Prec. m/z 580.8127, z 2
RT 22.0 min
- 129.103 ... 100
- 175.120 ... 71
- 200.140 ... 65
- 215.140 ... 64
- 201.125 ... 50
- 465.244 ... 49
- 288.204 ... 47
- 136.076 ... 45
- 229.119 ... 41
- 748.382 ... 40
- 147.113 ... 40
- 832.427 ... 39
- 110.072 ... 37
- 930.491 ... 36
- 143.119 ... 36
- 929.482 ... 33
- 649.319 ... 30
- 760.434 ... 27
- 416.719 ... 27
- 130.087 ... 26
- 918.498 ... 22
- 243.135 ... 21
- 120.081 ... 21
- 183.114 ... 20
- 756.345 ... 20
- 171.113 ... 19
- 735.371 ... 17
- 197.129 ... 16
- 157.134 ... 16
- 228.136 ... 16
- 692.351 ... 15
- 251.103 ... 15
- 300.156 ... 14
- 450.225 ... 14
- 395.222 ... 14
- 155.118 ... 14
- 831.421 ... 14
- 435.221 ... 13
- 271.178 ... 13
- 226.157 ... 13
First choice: EIAVVAQSESK
Match confidence: almost certain, 99%
Modified residues: none | Elemental formula: C49H85N13O19 | Monoisotopic mass: 1159.6085 Da | Explained intensity: 29% | Cleavages seen: 5 of 10 | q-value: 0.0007 | Measured neutral mass: 1159.611 Da | Residues whose order the peaks leave open: E1-I2, A3-V4, A6-Q7, S8-S10
Annotation: 129.103 is y1-H2O | 130.087 is y1-NH3 | 147.113 is y1 | 215.140 is a2 | 243.135 is b2 | 450.225 is y4 | 649.319 is y6 | 748.382 is y7 | 918.498 is y9

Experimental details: Proteins were digested with trypsin. The fragments were produced by HCD.